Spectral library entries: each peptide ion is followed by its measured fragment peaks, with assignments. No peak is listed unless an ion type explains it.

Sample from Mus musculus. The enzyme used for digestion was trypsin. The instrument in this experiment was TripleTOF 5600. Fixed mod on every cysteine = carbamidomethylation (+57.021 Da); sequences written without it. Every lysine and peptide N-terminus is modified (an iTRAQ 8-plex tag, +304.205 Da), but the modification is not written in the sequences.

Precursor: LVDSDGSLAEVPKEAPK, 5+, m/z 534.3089
418.294 (Intensität 100) b1+
451.317 (Intensität 64) y1+
517.360 (Intensität 25) b2+
548.371 (Intensität 15) y2+
632.390 (Intensität 38) b3+
730.443 (Intensität 16) y4-H2O+
891.474 (Intensität 14) b6+
960.489 (Intensität 38) b7-H2O+
978.495 (Intensität 16) b7+
1277.804 (Intensität 22) y6+
Probability: 99%